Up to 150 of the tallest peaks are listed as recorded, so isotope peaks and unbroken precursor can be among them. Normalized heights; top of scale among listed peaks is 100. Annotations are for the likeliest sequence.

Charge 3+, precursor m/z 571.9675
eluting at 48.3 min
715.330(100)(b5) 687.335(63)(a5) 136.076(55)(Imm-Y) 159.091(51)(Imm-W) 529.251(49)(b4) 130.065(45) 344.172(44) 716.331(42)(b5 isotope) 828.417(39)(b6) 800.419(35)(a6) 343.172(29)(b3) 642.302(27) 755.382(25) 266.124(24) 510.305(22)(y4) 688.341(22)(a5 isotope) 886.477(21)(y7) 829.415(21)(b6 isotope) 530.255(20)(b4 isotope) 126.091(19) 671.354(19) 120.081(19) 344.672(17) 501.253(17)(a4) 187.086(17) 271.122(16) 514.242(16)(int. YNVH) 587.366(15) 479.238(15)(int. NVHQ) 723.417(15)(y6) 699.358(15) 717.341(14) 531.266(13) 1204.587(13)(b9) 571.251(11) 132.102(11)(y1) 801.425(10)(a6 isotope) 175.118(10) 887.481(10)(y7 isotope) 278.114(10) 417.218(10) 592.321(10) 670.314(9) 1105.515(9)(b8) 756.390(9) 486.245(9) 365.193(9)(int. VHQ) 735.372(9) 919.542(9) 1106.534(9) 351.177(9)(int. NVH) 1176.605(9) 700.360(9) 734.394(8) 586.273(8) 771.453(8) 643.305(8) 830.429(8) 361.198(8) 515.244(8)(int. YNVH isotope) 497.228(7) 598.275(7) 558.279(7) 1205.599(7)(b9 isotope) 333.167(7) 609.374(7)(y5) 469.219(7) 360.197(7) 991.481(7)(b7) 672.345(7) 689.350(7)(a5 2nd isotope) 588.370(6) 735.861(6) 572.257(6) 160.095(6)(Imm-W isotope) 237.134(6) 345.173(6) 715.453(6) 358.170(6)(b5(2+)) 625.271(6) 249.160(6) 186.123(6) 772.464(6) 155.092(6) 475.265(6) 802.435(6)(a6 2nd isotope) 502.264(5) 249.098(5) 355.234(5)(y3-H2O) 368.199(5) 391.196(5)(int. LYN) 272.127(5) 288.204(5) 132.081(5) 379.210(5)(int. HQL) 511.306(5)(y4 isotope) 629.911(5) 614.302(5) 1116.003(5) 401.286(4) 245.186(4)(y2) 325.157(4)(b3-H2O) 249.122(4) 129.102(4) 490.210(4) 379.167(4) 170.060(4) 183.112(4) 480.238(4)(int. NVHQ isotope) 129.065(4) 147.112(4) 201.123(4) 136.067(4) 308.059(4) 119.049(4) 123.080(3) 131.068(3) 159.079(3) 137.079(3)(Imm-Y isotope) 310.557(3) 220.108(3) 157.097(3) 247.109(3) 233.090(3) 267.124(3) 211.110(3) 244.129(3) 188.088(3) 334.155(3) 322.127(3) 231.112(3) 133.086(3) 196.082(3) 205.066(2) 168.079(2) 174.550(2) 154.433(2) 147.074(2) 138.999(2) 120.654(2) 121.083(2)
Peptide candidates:
1. RGEWWLYNVHQLL	99%
Modified residues: none
Error: +1.1 ppm
Intensity explained: 50%
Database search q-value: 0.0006

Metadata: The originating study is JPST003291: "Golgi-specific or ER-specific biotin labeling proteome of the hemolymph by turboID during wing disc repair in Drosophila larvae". Species sampled: Drosophila melanogaster. Recorded for this sample: material: larval hemolymph; genotype: fat body Mgat2-V5-TurboID (Golgi-targeted); treatment: wing disc ablation. The proteins underwent trypsin digestion. Instrument and fragmentation method: Q Exactive, HCD.